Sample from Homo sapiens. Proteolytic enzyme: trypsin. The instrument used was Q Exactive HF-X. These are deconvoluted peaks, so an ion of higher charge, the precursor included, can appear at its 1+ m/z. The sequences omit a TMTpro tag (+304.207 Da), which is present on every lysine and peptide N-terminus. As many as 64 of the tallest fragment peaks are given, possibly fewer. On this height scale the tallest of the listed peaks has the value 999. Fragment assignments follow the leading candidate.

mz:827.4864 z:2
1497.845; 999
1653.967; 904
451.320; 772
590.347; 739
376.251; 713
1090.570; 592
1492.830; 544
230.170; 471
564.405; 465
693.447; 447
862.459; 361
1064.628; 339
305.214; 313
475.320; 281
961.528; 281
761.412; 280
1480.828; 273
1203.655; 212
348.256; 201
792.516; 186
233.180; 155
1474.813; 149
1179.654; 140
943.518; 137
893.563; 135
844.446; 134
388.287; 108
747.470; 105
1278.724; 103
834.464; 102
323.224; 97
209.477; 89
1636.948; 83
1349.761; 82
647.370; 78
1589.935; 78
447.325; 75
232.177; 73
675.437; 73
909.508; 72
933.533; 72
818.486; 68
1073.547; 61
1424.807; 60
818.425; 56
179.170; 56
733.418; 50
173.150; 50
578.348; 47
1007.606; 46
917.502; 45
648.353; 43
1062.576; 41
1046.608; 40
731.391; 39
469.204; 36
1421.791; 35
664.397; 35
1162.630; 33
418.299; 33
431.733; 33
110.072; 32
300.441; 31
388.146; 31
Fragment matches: 451.32 y1; 564.41 y2; 693.45 y3; 792.52 y4; 893.56 y5; 1007.61 y6; 1064.63 y7; 1179.65 y8; 1278.72 y9; 376.25 b1; 475.32 b2; 590.35 b3; 647.37 b4; 761.41 b5; 862.46 b6; 961.53 b7; 1090.57 b8; 1203.66 b9; 675.44 y3-H2O; 1046.61 y7-H2O; 1162.63 y8-NH3; 844.45 b6-H2O; 943.52 b7-H2O; 1073.55 b8-NH3; 348.26 a1; 447.33 a2; 733.42 a5; 834.46 a6; 933.53 a7; 1062.58 a8; 818.49 p-H2O^2+; 1653.97 p; 388.15 internal DGNT; 305.21 cleaved tag
Suggested sequence: AVDGNTVELK (very strong, 99%)
Modifications: only the fixed ones
Intensity explained: 68%
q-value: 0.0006
Taxon: Homo sapiens
Measured neutral mass: 1652.958 Da
Cleavage: one end was not made by the enzyme